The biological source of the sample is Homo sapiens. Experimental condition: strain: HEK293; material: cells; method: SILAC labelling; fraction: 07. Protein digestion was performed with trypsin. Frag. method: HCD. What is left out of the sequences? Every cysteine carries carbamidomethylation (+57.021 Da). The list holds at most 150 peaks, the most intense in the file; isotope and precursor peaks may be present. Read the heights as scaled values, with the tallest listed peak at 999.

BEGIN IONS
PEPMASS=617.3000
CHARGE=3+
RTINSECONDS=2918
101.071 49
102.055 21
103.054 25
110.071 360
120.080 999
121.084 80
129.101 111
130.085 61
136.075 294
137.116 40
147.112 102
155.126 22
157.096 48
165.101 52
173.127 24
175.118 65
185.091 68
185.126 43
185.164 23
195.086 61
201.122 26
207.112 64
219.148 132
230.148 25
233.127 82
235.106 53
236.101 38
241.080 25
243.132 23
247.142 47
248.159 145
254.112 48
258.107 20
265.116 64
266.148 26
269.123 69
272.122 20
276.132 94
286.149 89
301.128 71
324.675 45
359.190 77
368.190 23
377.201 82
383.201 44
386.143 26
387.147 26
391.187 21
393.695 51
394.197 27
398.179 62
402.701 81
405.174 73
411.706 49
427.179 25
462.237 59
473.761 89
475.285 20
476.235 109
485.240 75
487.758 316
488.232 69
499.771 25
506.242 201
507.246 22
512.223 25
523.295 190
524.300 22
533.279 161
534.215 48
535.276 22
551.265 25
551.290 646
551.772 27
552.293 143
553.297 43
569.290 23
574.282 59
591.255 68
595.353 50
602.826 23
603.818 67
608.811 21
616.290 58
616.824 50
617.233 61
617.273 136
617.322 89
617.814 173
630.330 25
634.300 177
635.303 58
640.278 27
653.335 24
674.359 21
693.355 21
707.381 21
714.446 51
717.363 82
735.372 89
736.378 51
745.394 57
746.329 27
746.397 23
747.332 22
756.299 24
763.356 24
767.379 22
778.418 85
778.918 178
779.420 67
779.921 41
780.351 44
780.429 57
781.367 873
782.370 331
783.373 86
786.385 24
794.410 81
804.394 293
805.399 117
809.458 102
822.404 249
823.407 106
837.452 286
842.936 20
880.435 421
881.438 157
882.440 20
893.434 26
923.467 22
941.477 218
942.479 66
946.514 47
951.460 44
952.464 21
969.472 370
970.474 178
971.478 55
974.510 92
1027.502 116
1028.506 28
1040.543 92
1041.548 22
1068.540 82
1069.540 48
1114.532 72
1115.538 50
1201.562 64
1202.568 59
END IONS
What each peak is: 147.112 y_1; 248.159 y_2; 377.201 y_3; 506.242 y_4; 634.300 y_5; 781.367 y_6; 391.187 y_6^2; 880.435 y_7; 1027.502 y_8; 1114.532 y_9; 1201.562 y_10; 286.149 b_2; 383.201 b_3; 551.290 b_5; 324.675 b_6^2; 735.372 b_7; 368.190 b_7^2; 822.404 b_8; 411.706 b_8^2; 969.472 b_9; 485.240 b_9^2; 1068.540 b_10; 129.101 y_1-H2O; 130.085 y_1-NH3; 230.148 y_2-H2O; 359.190 y_3-H2O; 488.232 y_4-H2O; 763.356 y_6-H2O; 269.123 b_2-NH3; 533.279 b_5-H2O; 630.330 b_6-H2O; 717.363 b_7-H2O; 804.394 b_8-H2O; 402.701 b_8-H2O^2; 951.460 b_9-H2O; 476.235 b_9-H2O^2; 102.055 a_1; 523.295 a_5; 707.381 a_7; 794.410 a_8; 941.477 a_9; 1040.543 a_10; 157.096 internal-PS-CO; 185.091 internal-PS; 207.112 internal-SF-CO; 219.148 internal-FV-CO; 235.106 internal-SF; 247.142 internal-FV; 254.112 internal-PSS-H2O; 258.107 internal-QE; 266.148 internal-PPA; 272.122 internal-PSS; 276.132 internal-FQ; 387.147 internal-QEE; 405.174 internal-FQE; 534.215 internal-FQEE; 101.071 imm Q; 120.080 imm F; 121.084 imm F iso1; 507.246 y_4 iso1; 524.300 a_5 iso1; 552.293 b_5 iso1; 553.297 b_5 iso2; 635.303 y_5 iso1; 736.378 b_7 iso1; 782.370 y_6 iso1; 783.373 y_6 iso2; 805.399 b_8-H2O iso1; 823.407 b_8 iso1; 881.438 y_7 iso1; 882.440 y_7 iso2; 942.479 a_9 iso1; 952.464 b_9-H2O iso1; 970.474 b_9 iso1; 971.478 b_9 iso2; 1028.506 y_8 iso1; 1041.548 a_10 iso1; 1069.540 b_10 iso1; 1115.538 y_9 iso1; 1202.568 y_10 iso1
Interpretation: ERPPAPSSFVFQEETK as its M+1 isotope [90%]
Mods: none
Calculated monoisotopic mass: 1847.9054 Da
Matched intensity: 68%
Protein match: A-kinase anchor protein 12 (AKAP12, Q02952)
Residues: 1219-1234
Measured neutral mass: 1848.878 Da (M+1 peak)
Order not shown by the fragments: E1-R2, P4-A5